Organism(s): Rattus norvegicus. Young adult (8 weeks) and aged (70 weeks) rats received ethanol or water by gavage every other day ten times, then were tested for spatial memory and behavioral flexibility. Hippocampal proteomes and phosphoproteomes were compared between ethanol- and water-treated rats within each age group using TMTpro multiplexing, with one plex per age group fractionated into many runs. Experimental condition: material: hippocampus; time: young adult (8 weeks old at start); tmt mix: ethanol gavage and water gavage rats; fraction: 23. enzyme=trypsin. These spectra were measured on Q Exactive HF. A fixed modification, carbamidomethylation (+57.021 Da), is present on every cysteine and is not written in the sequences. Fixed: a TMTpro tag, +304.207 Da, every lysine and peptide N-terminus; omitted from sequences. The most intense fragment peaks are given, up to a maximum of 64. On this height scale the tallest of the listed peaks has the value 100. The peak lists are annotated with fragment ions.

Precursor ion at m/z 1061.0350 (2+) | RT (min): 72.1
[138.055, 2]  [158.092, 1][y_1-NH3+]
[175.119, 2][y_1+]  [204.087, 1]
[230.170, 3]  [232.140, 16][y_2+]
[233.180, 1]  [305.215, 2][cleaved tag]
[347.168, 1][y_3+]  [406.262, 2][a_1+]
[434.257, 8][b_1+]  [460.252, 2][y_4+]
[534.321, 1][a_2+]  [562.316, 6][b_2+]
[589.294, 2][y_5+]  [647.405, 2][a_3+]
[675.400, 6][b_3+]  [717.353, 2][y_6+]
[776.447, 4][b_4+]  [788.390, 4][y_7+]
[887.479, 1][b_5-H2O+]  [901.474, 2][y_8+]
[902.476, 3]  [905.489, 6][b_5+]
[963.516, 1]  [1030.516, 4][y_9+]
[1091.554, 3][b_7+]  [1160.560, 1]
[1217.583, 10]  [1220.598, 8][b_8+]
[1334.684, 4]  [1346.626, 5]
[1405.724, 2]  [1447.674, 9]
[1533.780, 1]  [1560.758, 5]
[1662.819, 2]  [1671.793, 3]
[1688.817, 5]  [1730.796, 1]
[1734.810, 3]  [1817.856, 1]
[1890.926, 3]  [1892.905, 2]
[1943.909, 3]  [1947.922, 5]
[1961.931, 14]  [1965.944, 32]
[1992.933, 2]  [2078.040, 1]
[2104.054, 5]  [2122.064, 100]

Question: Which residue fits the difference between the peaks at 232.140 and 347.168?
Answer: That is a gap of 115.028, so it matches aspartate (D) (residue mass 115.027).

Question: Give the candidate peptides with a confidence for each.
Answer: EQLTEGEEIAQEIDGR
Match confidence: 0.99

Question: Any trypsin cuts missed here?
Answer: None present.

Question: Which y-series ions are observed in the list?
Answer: y1, y2, y3, y4, y5, y6, y7, y8 and y9.

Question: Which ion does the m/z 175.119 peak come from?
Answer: Identity of m/z 175.119: y_1+ - the last residue (R), charge 1+.